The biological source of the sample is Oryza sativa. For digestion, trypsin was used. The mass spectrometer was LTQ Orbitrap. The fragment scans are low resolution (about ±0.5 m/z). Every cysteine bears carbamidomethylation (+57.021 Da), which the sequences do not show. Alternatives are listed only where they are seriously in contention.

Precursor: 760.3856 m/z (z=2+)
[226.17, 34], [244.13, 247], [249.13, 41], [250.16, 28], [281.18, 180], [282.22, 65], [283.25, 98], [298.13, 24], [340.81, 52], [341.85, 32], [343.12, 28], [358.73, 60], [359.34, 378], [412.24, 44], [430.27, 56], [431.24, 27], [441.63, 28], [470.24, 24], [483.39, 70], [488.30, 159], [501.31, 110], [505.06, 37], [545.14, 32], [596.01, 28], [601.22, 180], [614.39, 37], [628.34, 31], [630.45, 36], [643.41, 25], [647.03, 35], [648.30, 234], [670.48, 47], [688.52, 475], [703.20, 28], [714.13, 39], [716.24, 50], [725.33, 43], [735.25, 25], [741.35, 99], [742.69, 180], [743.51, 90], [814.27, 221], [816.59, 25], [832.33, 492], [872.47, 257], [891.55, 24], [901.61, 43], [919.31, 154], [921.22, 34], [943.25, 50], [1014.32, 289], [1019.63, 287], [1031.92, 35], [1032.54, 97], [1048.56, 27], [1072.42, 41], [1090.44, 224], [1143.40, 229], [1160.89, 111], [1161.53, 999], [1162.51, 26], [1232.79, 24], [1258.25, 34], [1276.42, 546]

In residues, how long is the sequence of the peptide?
The peptide is 15 residues long.

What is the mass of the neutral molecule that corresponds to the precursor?
1518.757 Da. Working: subtract the proton mass 1.00728 from the m/z, then multiply by 2.

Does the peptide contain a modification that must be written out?
None to report.

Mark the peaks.
1161.53: y11 or b12, 1276.42: b13, 832.33: b9, 688.52: y6, 359.34: y3 or b4, 1014.32: b11-H2O, 1019.63: y9, 872.47: y8, 244.13: y2, 648.30: b7, 1090.44: y10, 814.27: b9-H2O, 601.22: y5, 488.30: y4, 919.31: b10, 501.31: b6, 741.35: y7-H2O, 1032.54: b11, 483.39: b6-H2O, 430.27: b5, 670.48: y6-H2O, 412.24: b5-H2O, 1072.42: y10-H2O, 226.17: y2-H2O, 1232.79: y12, 891.55: a10, 470.24: y4-H2O

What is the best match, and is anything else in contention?
#1 TDAAAAFLASLEDPK, high

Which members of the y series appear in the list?
y2, y4, y5, y6, y8, y9, y10 and y12.